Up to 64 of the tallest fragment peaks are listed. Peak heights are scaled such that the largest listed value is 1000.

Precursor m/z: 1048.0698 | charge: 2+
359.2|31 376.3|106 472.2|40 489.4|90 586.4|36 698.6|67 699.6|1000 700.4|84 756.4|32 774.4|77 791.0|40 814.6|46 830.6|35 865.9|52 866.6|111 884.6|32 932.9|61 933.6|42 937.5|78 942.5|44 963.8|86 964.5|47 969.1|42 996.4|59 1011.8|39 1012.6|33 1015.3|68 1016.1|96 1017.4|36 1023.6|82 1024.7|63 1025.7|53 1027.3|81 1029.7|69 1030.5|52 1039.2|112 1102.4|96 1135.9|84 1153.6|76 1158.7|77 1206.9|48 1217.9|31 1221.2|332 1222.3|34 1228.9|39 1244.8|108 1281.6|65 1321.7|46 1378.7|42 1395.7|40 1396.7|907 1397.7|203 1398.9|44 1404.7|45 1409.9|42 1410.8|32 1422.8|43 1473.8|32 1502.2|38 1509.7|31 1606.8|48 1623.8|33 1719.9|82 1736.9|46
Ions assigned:
376.3	y1+ +K(+229.16)
489.4	y2+ +L
699.6	y4+ +PL
814.6	y5+ +D
942.5	y6+ +Q
1158.7	y8+ +SE
1321.7	y9+ +Y
1422.8	y10+ +T
1509.7	y11+ +S
1623.8	y12+ +N
1736.9	y13+ +L
359.2	b1+ +(+229.16)-E
586.4	b3+ +LN
774.4	b5+ +ST
937.5	b6+ +Y
1153.6	b8+ +SE
1281.6	b9+ +Q
1396.7	b10+ +D
1719.9	b13+ +PLL
1404.7	y10-H2O+
756.4	b5-H2O+
1378.7	b10-H2O+
1039.2	precursor-H2O++
700.4	y4+ M+1
1397.7	b10+ M+1
Matches:
1) (+229.16)-ELNSTYSEQDPLLK(+229.16) 99%
Modified residues: a TMT 6/10/11-plex tag on the N-terminus and a TMT 6/10/11-plex tag on K14
Molecular formula: C87[13C]8H153N19[15N]2O31
Theoretical neutral mass: 2094.1250 Da
Precursor error: +0.0 ppm
Backbone bonds with an ion: 11 of 13
Taxon: Homo sapiens
Measured neutral mass: 2094.125 Da

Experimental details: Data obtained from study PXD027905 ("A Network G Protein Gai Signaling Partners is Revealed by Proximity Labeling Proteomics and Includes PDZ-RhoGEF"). Taxonomy: Homo sapiens. The peptides come from proteins digested with trypsin. Data were collected with CID fragmentation on Orbitrap Fusion. Fragment masses are of low resolution, good to about 0.5 m/z.